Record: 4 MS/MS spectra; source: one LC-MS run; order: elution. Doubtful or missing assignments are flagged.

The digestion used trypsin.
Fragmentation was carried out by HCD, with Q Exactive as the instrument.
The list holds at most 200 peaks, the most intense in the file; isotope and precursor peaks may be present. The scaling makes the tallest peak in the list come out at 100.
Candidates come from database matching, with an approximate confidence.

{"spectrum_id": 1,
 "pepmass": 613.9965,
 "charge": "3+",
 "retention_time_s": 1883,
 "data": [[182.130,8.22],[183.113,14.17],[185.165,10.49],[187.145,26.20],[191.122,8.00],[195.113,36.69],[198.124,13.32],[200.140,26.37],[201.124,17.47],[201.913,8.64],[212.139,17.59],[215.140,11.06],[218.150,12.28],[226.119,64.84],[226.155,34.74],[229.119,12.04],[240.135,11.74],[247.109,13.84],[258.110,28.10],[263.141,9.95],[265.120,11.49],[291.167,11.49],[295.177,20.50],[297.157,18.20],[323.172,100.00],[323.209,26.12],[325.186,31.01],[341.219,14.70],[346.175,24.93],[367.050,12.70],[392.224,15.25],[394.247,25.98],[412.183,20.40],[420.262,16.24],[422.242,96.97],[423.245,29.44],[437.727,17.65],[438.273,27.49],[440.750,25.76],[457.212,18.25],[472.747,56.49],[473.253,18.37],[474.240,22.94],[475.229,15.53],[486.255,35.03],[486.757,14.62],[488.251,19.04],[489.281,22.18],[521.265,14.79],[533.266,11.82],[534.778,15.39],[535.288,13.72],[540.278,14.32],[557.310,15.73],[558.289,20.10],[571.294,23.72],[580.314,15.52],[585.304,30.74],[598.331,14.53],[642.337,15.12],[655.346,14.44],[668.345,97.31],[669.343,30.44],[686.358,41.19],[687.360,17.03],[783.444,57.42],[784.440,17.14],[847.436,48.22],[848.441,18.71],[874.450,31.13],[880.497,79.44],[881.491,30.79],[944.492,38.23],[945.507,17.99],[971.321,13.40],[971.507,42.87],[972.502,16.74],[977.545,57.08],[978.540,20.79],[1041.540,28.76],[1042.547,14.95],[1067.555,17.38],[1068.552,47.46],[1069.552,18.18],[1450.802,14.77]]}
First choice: (+26)-APQVYTIPPPKEQM(ox)AK [probable]
Peak annotations: b3+ at 323.17 | b6-H2O+ at 668.35 | b4+ at 422.24 | y9-CH4SO+ at 977.55 | y8++ at 472.75 | y7+ at 847.44 | b6+ at 686.36 | y8+ at 944.49 | b2+ at 195.11 | internal PQV at 325.19 | b5+ at 585.30 | b6-H2O+ isotope at 669.34 | b4+ isotope at 423.25 | y9+ at 1041.54 | y2-H2O+ at 200.14 | internal PPK at 323.21 | a4+ at 394.25 | y8-CH4SO++ at 440.75 | y9-CH4SO+ isotope at 978.54 | a3+ at 295.18 | y5-CH4SO+ at 558.29 | internal PQVY at 488.25 | y7+ isotope at 848.44 | y8++ isotope at 473.25 | y2-NH3+ at 201.12 | b6+ isotope at 687.36 | internal PPPK at 420.26 | a5+ at 557.31 | internal PPKEQ at 580.31 | y9+ isotope at 1042.55 | y2+ at 218.15

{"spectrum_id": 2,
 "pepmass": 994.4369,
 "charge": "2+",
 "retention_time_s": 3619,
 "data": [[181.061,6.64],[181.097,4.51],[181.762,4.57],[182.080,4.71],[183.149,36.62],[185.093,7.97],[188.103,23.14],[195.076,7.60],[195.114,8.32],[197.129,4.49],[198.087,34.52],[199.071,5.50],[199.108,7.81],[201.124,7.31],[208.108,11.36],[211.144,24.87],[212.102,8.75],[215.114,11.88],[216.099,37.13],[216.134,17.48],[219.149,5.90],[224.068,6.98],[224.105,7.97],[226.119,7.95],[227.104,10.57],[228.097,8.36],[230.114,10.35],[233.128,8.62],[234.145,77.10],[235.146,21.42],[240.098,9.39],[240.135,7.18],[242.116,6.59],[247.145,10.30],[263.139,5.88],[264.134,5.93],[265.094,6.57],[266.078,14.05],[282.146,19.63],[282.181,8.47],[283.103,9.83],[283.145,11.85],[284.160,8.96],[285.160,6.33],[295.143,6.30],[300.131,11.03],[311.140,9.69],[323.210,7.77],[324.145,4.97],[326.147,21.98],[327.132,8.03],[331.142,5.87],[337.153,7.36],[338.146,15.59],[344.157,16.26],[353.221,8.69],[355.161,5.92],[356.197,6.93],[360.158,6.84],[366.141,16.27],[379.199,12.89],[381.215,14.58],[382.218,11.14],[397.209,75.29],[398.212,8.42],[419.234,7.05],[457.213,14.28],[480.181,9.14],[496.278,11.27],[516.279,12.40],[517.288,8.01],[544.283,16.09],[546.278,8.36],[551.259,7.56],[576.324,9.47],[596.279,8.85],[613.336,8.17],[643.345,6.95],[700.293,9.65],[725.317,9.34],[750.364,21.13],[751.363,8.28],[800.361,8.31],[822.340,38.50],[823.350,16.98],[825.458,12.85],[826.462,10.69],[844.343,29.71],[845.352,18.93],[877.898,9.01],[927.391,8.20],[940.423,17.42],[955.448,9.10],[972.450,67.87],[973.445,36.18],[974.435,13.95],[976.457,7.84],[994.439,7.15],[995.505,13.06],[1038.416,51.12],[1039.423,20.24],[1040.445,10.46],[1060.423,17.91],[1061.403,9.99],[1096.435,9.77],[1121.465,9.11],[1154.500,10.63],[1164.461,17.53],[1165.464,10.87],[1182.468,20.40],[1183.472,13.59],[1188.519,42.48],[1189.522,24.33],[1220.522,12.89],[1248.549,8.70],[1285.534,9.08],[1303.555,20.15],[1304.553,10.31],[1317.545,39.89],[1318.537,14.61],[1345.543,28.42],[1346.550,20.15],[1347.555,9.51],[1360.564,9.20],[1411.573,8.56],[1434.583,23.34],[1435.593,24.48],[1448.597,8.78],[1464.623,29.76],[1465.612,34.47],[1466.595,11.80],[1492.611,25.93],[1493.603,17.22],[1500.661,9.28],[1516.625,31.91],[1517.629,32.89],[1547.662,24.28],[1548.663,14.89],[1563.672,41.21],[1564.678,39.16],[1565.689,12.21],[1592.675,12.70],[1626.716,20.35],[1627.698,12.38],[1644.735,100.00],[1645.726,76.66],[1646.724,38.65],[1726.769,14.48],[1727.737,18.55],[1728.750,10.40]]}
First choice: NTQPIMDTDGSYFVYSK with a sodium ion in place of a proton (+21.982 Da); the site is not settled [probable]
Peak annotations: y14+ at 1644.74 | y2+ at 234.15 | y14+ isotope at 1645.73 | y3+ at 397.21 | b9+ at 1038.42 | y10+ at 1188.52 | a12+ at 1317.55 | y14+ 2nd isotope at 1646.72 | b2+ at 216.10 | internal PI-CO at 183.15 | b2-H2O+ at 198.09 | b12+ at 1345.54 | b13+ at 1492.61 | internal PI at 211.14 | y12+ isotope at 1435.59 | y10+ isotope at 1189.52 | y13+ at 1547.66 | y12+ at 1434.58 | a2+ at 188.10 | b3-H2O+ at 326.15 | internal VY-CO at 235.15 | b11+ at 1182.47 | y14-H2O+ at 1626.72 | b9+ isotope at 1039.42 | y11+ at 1303.56 | b12+ isotope at 1346.55 | b11-H2O+ at 1164.46 | y2-H2O+ at 216.13 | b13+ isotope at 1493.60 | b3+ at 344.16 | y13+ isotope at 1548.66 | a12+ isotope at 1318.54 | internal PIMD at 457.21 | b11+ isotope at 1183.47 | y3-H2O+ at 379.20 | y14-NH3+ at 1627.70 | internal YF-CO at 283.15 | y4+ at 496.28 | b11-H2O+ isotope at 1165.46 | internal TQ at 230.11 | y11+ isotope at 1304.55 | internal FV at 247.15 | internal YF at 311.14 | b12+ 2nd isotope at 1347.56 | y11-H2O+ at 1285.53 | y15-H2O++ at 877.90 | internal TQ-H2O at 212.10 | y3+ isotope at 398.21 | b7+ at 800.36 | b3-NH3+ at 327.13 | internal QP at 226.12 | p++ at 994.44 | y5+ at 643.35 | internal IMD at 360.16 | internal FV-CO at 219.15 | internal VY at 263.14 | b2-NH3+ at 199.07

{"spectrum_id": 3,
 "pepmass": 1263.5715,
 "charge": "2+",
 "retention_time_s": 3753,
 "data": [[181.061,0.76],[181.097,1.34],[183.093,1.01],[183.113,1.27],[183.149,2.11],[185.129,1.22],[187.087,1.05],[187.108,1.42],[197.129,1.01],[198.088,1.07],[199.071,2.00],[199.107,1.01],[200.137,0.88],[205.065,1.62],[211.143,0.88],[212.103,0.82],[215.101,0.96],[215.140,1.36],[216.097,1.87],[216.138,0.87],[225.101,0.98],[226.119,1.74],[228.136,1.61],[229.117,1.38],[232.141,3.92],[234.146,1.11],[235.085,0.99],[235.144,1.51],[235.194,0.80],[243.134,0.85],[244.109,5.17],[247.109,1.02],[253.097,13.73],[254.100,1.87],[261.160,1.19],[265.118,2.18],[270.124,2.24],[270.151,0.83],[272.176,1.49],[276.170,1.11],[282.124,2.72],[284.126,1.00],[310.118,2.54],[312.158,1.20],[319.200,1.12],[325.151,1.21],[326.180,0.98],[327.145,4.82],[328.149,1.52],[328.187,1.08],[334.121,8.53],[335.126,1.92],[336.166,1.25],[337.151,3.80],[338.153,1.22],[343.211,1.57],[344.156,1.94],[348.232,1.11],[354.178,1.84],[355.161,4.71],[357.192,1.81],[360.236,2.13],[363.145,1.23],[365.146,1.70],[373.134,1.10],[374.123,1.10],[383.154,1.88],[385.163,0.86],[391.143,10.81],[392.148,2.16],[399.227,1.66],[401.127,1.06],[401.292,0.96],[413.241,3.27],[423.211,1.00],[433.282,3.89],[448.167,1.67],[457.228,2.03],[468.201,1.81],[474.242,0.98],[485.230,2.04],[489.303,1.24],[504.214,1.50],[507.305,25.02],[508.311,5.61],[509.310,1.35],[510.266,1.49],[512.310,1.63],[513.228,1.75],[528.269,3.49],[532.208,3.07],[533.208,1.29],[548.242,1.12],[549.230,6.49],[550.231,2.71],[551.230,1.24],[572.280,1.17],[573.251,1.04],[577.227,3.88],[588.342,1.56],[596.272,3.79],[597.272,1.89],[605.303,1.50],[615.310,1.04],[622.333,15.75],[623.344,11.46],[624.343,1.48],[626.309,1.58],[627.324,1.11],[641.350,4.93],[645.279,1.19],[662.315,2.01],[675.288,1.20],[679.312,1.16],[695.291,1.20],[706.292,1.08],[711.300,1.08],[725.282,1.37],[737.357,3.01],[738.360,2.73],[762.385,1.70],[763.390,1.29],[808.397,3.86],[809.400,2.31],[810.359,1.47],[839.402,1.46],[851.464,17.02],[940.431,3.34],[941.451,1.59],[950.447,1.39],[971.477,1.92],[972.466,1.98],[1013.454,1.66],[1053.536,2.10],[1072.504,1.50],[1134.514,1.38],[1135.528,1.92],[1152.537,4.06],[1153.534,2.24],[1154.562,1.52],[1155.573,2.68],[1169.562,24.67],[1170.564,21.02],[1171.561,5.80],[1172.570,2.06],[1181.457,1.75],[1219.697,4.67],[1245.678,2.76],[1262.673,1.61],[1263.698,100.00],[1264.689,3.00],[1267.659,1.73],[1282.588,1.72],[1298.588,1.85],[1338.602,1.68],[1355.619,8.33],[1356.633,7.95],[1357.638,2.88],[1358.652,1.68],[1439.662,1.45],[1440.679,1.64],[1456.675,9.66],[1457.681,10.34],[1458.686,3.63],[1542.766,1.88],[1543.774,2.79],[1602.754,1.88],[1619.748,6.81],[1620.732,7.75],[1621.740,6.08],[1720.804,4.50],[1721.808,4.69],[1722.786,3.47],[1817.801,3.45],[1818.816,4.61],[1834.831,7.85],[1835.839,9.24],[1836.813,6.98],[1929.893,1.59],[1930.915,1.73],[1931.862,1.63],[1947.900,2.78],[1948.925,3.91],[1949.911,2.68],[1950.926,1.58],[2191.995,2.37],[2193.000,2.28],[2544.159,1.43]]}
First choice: WM(ox)GWINTYTGEPTYADDFKGR at M+2 [favoured] or W(ox)MGWINTYTGEPTYADDFKGR at M+2 [outside chance]
Positional isomers that this scan does not fully resolve.
Peak annotations (first sequence): y4+ at 507.31 | y10+ at 1169.56 | y10+ isotope at 1170.56 | y5+ at 622.33 | b3+ at 391.14 | y13+ isotope at 1457.68 | y13+ at 1456.68 | y16+ isotope at 1835.84 | b2+ at 334.12 | y12+ at 1355.62 | y12+ isotope at 1356.63 | y16+ at 1834.83 | y14+ at 1619.75 | a4+ at 549.23 | y10+ 2nd isotope at 1171.56 | y4+ isotope at 508.31 | internal GW at 244.11 | b3-CH4SO+ at 327.15 | y15+ isotope at 1721.81 | y16-NH3+ isotope at 1818.82 | y15+ at 1720.80 | y10-NH3+ at 1152.54 | y2+ at 232.14 | b4+ at 577.23 | y7+ at 808.40 | y13+ 2nd isotope at 1458.69 | y16-NH3+ at 1817.80 | y6+ at 737.36 | y12+ 2nd isotope at 1357.64 | y17+ at 1947.90 | y6+ isotope at 738.36 | a4+ isotope at 550.23 | y7+ isotope at 809.40 | y10-NH3+ isotope at 1153.53 | b2-CH4SO+ at 270.12 | internal TY at 265.12 | b3+ isotope at 392.15 | y3+ at 360.24 | y10+ 3rd isotope at 1172.57 | y8+ at 971.48 | b2+ isotope at 335.13 | internal NT at 216.10 | y11+ at 1298.59 | internal GWI at 357.19 | b4-CH4SO+ at 513.23 | y12-NH3+ at 1338.60 | y12+ 3rd isotope at 1358.65 | internal M(ox)G at 205.07 | internal IN at 228.14 | y17-H2O+ at 1929.89 | b5-CH4SO+ at 626.31 | y3-NH3+ at 343.21 | internal EPT at 328.15 | y9+ at 1072.50 | y5-NH3+ at 605.30 | y14++ at 810.36 | y13-NH3+ at 1439.66 | y4+ 2nd isotope at 509.31 | internal PT-H2O at 181.10 | a4+ 2nd isotope at 551.23 | a3+ at 363.15 | internal FK at 276.17 | b3-H2O+ at 373.13 | internal NT-H2O at 198.09 | internal TY-H2O at 247.11 | internal PT at 199.11 | internal GEP at 284.13

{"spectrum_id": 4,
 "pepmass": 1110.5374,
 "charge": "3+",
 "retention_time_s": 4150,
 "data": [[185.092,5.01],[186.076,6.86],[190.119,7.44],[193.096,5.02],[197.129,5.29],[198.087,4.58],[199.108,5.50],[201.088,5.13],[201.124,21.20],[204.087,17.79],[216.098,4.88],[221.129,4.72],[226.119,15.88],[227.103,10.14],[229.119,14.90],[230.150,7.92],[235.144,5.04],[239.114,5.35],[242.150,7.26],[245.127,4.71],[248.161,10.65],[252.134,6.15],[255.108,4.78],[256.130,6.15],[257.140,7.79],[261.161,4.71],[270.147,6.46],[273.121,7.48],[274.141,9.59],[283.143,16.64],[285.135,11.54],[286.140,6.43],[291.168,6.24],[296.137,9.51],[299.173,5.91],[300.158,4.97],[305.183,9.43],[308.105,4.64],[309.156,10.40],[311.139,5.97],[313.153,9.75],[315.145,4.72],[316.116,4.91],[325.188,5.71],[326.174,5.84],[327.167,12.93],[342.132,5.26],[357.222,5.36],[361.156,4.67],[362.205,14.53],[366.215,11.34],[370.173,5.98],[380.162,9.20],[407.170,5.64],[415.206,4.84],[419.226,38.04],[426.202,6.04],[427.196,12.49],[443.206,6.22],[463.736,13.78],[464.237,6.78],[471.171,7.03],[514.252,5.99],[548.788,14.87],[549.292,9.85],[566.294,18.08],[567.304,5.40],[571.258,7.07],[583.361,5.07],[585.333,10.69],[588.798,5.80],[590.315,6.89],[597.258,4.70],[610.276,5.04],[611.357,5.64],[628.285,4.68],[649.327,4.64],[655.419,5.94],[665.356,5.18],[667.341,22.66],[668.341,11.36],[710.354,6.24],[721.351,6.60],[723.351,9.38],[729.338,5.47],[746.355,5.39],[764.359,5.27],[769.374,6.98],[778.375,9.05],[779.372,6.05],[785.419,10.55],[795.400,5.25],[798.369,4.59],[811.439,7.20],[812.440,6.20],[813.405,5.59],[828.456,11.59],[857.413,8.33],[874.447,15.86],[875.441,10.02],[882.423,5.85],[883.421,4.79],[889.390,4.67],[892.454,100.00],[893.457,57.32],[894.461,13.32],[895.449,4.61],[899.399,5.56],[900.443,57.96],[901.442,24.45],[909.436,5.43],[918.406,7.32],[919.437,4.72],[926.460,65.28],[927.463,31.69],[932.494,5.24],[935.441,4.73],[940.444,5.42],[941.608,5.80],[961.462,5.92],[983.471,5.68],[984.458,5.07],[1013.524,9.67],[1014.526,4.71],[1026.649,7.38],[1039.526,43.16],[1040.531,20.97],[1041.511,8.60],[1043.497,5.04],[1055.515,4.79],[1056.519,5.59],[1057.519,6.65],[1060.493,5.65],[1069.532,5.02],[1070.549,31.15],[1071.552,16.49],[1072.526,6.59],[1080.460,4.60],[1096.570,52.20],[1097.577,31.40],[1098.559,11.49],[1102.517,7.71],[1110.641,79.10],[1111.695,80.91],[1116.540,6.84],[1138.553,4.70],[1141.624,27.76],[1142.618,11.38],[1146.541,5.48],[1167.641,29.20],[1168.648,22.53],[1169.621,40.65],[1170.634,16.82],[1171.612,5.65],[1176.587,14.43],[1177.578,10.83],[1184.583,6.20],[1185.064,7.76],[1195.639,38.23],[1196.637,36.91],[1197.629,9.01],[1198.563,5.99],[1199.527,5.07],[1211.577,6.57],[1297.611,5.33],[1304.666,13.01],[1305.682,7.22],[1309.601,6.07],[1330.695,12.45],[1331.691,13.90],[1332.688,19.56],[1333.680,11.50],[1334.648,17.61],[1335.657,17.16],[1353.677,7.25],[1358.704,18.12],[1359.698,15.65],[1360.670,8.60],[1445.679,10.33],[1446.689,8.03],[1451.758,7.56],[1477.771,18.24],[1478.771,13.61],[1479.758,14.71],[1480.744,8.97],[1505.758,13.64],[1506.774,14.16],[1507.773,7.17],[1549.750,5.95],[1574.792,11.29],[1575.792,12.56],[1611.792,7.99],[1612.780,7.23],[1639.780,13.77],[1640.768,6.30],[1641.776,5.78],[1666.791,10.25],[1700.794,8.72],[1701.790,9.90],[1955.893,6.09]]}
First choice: no peptide assigned